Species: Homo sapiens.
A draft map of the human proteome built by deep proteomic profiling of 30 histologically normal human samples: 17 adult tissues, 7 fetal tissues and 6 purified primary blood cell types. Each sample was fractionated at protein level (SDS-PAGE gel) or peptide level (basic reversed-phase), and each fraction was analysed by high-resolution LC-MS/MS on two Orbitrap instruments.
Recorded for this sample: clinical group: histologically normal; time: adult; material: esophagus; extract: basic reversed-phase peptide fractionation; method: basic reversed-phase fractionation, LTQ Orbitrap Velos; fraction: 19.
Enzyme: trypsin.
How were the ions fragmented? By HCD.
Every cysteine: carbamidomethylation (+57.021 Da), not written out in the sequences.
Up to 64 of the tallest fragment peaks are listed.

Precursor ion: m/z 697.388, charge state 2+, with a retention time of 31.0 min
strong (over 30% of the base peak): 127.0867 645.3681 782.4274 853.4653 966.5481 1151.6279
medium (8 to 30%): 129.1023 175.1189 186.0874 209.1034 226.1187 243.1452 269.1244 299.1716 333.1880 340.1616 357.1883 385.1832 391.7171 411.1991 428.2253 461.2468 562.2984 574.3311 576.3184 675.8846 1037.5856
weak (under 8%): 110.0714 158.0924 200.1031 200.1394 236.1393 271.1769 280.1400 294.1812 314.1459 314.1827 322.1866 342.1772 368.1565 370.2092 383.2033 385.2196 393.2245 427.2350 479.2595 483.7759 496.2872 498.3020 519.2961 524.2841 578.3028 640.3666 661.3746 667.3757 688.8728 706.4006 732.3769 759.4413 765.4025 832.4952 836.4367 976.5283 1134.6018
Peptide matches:
  [Carbamyl]-AKNALAHALQSAR - 99%
Modifications: carbamylation on the N-terminus
Backbone bonds with an ion: 11 of 12
Residues the ladder does not order: S11-A12
Fragment annotation:
* 853.4653 = y8
* 782.4274 = y7
* 966.5481 = y9
* 645.3681 = y6
* 1151.6279 = y11
* 1037.5856 = y10
* 340.1616 = b3-NH3
* 574.3311 = y5
* 243.1452 = b2
* 357.1883 = b3
* 226.1187 = b2-NH3
* 391.7171 = y7++
* 175.1189 = y1
* 428.2253 = b4
* 411.1991 = b4-NH3
* 576.3184 = y11++
* 186.0874 = int(NA)
* 461.2468 = y4
* 333.1880 = y3
* 299.1716 = int(NAL)
* 209.1034 = int(AH)
* 688.8728 = parent-NH3++
* 519.2961 = y10++
* 158.0924 = y1-NH3
* 110.0714 = immonium H
* 765.4025 = y7-NH3
* 370.2092 = int(NALA)
* 383.2033 = y7-NH3++
* 640.3666 = y12++
* 427.2350 = y8++
* 314.1827 = y6-H2O++
* 524.2841 = b5-NH3
* 393.2245 = int(ALAH)
* 1134.6018 = y11-NH3
* 483.7759 = y9++
* 836.4367 = y8-NH3
* 280.1400 = int(AHA)
* 732.3769 = b7-NH3
* 322.1866 = int(LAH)